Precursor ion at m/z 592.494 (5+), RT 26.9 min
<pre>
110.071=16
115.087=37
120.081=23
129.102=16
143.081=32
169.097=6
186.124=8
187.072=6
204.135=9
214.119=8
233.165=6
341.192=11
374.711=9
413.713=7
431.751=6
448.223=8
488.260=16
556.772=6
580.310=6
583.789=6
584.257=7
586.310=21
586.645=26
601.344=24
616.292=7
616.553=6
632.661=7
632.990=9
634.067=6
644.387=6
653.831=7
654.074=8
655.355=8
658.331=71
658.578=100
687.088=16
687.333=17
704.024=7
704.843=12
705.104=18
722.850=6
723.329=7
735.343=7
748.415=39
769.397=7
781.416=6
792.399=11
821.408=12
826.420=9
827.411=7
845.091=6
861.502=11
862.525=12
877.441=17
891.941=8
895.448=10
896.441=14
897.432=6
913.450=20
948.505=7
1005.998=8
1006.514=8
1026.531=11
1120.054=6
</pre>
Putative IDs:
  AAADPASHQVDIALTRNDGTC[Propionamide]FRWSGK | 35%
Measured neutral mass: 2957.434 Da
Labelled peaks: 110.071 (imm. H); 115.087 (a2); 120.081 (imm. F); 129.102 (y1-H2O); 143.081 (b2); 186.124 (a3); 204.135 (y2); 214.119 (b3); 556.772 (y9++); 632.661 (y16+++); 632.990 (y16+++ M+1); 704.024 (y18+++); 722.850 (b15-NH3++); 792.399 (y20+++); 821.408 (y21+++); 845.091 (y22+++); 877.441 (y23+++); 891.941 (y15++); 1005.998 (y17++)

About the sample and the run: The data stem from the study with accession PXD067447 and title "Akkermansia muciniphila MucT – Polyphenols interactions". The origin of the sample is Akkermansia muciniphila ATCC BAA-835. Conditions of this sample: strain: MucT (ATCC BAA-835); material: cells; medium: basal medium; treatment: vehicle control; time: 12 h. For digestion, trypsin was used. For these measurements the instrument was Orbitrap Exploris 480 and fragmentation was done by HCD.